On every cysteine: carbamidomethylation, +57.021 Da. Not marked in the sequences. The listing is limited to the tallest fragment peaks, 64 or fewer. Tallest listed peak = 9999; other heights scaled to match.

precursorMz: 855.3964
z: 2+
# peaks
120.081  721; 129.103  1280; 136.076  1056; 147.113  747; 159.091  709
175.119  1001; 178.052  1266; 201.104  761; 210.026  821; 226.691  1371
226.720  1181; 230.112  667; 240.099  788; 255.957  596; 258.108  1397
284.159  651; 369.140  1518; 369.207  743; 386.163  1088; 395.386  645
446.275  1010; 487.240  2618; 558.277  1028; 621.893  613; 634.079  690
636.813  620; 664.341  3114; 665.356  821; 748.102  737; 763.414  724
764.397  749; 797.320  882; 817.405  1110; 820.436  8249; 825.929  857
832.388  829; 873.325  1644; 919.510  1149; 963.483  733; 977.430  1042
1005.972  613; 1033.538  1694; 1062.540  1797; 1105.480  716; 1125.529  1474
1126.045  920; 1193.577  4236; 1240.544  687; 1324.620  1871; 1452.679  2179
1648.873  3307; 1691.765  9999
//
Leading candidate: QEQMCNVGVSMGLTR - 90%
Modified residues: only the fixed ones
Molecular formula: C67H116N22O24S3
Theoretical neutral mass: 1708.7695 Da
Mass error: +5.1 ppm
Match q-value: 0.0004
Protein: Guanine nucleotide-binding protein-like 3 (GNL3, Q9BVP2)
Protein positions: 276-290
Organism: Homo sapiens
Neutral mass: 1708.778 Da
Peak annotations:
175.119	y1
446.275	y4
664.341	y6
763.414	y7
820.436	y8
919.510	y9
1033.538	y10
1193.577	y11
1324.620	y12
1452.679	y13
258.108	b2
386.163	b3
240.099	b2-H2O
369.140	b3-NH3
873.325	b7-NH3
230.112	a2

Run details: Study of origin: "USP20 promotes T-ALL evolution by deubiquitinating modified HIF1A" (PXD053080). The sample originates from Homo sapiens. The sample: material: cell lysate immunoprecipitate; genotype: USP20-Flag overexpression; treatment: control IgG pull-down. Protein digestion was performed with trypsin. Acquired on Orbitrap Exploris 480. Fragments with a clear isotope pattern were recalculated as singly charged ions.